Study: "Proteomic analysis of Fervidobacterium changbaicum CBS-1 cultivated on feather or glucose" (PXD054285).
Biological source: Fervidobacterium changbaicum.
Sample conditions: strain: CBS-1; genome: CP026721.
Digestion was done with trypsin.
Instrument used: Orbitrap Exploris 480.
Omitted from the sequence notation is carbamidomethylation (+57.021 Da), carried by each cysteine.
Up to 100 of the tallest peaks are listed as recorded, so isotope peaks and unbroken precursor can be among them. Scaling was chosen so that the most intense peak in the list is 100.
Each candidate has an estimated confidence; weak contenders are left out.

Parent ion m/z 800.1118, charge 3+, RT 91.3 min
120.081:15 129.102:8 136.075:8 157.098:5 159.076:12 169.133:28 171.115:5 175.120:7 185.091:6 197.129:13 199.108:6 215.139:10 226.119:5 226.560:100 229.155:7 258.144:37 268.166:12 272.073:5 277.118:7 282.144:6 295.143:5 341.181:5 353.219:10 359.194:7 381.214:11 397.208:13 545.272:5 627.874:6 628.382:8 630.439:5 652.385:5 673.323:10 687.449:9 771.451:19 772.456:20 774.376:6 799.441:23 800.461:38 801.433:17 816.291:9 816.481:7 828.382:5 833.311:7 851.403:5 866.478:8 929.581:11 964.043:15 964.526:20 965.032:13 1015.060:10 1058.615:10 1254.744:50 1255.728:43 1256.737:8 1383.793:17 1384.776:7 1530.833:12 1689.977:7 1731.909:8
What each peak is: 120.081 (imm. F), 159.076 (b2), 175.120 (y1), 258.144 (b3), 268.166 (internal PVA), 353.219 (b4-H2O), 397.208 (internal PVAE), 627.874 (y11++), 630.439 (y5), 673.323 (internal PVAEFE), 687.449 (y6), 816.481 (y7), 929.581 (y8), 964.043 (y17++), 1058.615 (y9), 1254.744 (y11), 1383.793 (y12), 1530.833 (y13)
Potential peptides:
1. TGVITPVAEFEPVELEGTIIKR | 0.99
Chemical formula: C109H180N26O34 | Precursor mass error: -0.8 ppm | Explained intensity: 32% | Cleavages seen: 12 of 21 | Order not fixed by the main ion series: T1-G2, I4-T5, P6-E9, P12-V13, T18-K21